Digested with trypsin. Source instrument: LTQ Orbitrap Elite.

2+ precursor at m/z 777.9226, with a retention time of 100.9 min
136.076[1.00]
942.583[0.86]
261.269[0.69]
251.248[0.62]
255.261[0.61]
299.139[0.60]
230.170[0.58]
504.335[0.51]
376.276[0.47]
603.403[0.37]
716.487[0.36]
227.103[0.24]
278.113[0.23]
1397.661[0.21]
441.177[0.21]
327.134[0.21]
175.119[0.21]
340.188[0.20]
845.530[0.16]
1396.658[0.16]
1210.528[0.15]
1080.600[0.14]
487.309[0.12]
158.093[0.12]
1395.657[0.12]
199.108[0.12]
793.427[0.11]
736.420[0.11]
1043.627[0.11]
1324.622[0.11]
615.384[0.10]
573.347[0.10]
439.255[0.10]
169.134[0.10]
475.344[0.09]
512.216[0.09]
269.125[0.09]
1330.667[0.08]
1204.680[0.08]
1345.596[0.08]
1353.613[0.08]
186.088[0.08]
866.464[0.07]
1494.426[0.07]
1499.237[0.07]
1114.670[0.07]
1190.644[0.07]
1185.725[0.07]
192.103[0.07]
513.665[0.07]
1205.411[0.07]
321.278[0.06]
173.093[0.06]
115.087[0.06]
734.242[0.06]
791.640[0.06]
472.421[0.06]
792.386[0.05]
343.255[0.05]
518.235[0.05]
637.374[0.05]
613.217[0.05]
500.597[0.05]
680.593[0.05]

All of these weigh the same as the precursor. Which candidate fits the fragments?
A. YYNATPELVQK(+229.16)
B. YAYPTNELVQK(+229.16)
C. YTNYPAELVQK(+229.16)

YYNATPELVQK(+229.16) (A). Matched fragment ions of the b and y series: 11 for A, 5 for B and 5 for C.

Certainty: almost certain, 99%
Fragment assignments:
  376.276 y1+
  504.335 y2+
  603.403 y3+
  716.487 y4+
  845.530 y5+
  942.583 y6+
  1043.627 y7+
  1114.670 y8+
  327.134 b2+
  441.177 b3+
  512.216 b4+
  487.309 y2-NH3+
  299.139 a2+
  158.093 int. NA-CO
  173.093 int. AT
  186.088 int. NA
  199.108 int. TP
  227.103 int. PE
  278.113 int. YN
  340.188 int. PEL
  439.255 int. PELV
  136.076 immonium Y
  230.170 intact tag